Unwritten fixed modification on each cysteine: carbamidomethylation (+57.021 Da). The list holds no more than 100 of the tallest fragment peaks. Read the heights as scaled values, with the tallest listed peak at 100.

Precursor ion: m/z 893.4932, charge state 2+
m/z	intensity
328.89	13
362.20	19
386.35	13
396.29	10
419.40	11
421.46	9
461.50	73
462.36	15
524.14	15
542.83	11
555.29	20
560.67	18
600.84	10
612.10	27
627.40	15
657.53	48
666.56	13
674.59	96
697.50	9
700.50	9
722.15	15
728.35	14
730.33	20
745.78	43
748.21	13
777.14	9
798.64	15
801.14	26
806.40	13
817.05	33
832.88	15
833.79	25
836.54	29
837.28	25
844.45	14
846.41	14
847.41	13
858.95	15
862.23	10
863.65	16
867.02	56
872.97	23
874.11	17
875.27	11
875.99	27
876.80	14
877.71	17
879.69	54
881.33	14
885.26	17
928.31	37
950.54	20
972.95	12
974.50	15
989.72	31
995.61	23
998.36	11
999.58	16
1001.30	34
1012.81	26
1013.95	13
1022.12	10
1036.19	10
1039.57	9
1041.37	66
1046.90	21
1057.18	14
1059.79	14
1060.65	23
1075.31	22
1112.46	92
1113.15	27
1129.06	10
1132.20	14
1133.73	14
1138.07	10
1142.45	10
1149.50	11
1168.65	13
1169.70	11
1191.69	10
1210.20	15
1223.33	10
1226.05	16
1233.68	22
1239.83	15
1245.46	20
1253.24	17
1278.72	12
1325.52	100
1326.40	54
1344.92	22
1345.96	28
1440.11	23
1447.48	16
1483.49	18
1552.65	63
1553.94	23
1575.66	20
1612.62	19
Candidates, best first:
1. [Carbamyl]-GIDIIIEMLANVNLSK, probability 90%
Modified residues: carbamylation on the N-terminus | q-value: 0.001 | Protein match: Quinone oxidoreductase (CRYZ, Q08257) | Position in protein: 217-232 | Taxon: Homo sapiens | Observed mass: 1784.972 Da
Assignments: 1325.52 is b12 | 1112.46 is b10 | 1041.37 is b9 | 1552.65 is b14 | 1326.40 is b12 isotope | 928.31 is b8 | 989.72 is y9 | 555.29 is b5 | 328.89 is b3

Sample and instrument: Organism(s): Homo sapiens. Label-free whole-proteome profiling of three human lung adenocarcinoma cell lines (ABC-1, PC-3 and RERF-LC-KJ). Each cell line appears to have been analysed in three runs, each split into numbered fractions. Conditions of this sample: strain: PC-3; material: cells; health: lung adenocarcinoma. Proteolysis was carried out with trypsin. MS instrument: LTQ Orbitrap | fragmentation: CID. Fragment tolerance: 0.5 m/z.